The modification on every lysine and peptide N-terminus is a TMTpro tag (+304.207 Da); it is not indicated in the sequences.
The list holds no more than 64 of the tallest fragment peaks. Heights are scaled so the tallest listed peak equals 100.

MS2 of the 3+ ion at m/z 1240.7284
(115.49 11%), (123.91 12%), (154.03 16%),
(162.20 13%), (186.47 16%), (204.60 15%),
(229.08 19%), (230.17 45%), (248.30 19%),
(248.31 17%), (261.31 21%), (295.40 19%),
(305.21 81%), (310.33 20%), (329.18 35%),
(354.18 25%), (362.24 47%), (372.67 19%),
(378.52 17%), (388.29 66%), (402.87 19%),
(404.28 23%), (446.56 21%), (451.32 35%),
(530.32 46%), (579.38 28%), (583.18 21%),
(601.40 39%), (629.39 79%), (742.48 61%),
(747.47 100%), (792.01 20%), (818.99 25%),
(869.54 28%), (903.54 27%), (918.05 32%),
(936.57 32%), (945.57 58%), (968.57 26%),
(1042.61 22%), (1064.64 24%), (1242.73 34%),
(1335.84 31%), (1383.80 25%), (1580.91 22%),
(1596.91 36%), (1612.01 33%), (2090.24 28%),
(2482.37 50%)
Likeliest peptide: GPAVLPEPLKPQAAFPQQPSLPTPAQK (0.90)
Mods: only the fixed ones; Chemical formula: C154[13C]21H282N36[15N]6O45; Explained intensity: 44%; Bonds covered: 10 of 26; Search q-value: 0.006; From protein: Synaptojanin-1 (Synj1, Q8CHC4)
Labelled peaks: tag ion (305.21), int. PQQ (354.18), b1 (362.24), y1 (451.32), b3 (530.32), y2 (579.38), a4 (601.40), b4 (629.39), b5 (742.48), y4 (747.47), int. PEPLK (869.54), y6 (945.57), b7 (968.57), y9 (1242.73)

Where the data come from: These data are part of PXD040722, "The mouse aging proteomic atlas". Taxonomy: Mus musculus. Conditions of this sample: strain: C57BL/6J; genotype: wild type; mixed in run: ages 6, 15, 24 and 30 months. Peptides were produced with trypsin as the protease. The mass spectrometer was Orbitrap Fusion Lumos.